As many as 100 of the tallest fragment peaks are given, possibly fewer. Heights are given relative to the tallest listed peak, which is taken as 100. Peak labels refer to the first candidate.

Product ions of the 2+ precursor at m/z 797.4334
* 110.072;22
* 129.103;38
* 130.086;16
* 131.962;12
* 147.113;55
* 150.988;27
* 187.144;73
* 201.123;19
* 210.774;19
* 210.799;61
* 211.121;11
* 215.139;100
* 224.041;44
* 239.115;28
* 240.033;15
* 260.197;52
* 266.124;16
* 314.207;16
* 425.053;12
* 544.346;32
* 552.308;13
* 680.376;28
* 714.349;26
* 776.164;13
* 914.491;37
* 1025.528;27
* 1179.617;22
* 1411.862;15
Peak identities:
215.139	b2
187.144	a2
147.113	y1
260.197	y2
129.103	y1-H2O
914.491	y9
544.346	y5
680.376	b6
239.115	int(TH)
1025.528	y10-NH3
1179.617	y11
110.072	imm H
201.123	int(VT)
314.207	b3
266.124	int(HQ)
130.086	y1-NH3
552.308	b5
211.121	int(TH-CO)
Proposed peptides: {"TLVTHQTGPDGQVIK": "confident"}
Calculated monoisotopic mass: 1592.8522 Da
Error: +0.0 ppm
Intensity explained: 71%
Backbone bonds with an ion: 8 of 14
Protein match: Succinate--CoA ligase [ADP-forming] subunit beta (sucC, P80886)
Neutral mass: 1592.852 Da

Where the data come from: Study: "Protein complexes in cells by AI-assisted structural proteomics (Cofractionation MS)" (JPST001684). organism=Bacillus subtilis subsp. subtilis str. 168. Sample details: strain: 168. Digestion was done with trypsin. Instrument for these spectra: Q Exactive.